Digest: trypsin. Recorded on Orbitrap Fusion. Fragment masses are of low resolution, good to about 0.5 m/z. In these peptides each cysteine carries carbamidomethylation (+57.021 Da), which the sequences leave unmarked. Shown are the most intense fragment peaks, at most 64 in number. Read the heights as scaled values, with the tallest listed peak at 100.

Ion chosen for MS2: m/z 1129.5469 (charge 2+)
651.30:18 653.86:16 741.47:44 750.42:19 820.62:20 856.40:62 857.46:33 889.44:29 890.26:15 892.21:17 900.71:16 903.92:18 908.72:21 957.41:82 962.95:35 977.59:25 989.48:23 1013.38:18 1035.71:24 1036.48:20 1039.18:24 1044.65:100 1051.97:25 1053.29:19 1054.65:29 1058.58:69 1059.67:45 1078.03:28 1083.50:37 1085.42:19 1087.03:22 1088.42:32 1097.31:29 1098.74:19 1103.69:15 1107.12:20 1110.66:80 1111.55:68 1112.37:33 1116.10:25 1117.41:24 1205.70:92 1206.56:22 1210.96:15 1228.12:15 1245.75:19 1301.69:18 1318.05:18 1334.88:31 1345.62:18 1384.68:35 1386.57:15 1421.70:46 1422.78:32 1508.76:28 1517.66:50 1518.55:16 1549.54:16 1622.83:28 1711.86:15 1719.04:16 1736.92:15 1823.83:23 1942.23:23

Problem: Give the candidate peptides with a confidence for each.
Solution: AVYTSGGNSSEFTTDPIDVVAK 99%

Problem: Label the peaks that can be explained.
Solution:
741.47,y7
750.42,b8
856.40,y8
857.46,y8 isotope
957.41,y9
962.95,y19^2
1044.65,y20^2
1058.58,y10
1059.67,y10 isotope
1205.70,y11
1206.56,y11 isotope
1301.69,b13
1334.88,y12
1384.68,b14-H2O
1421.70,y13
1422.78,y13 isotope
1508.76,y14
1517.66,b15
1518.55,b15 isotope
1622.83,y15
1736.92,y17
1823.83,y18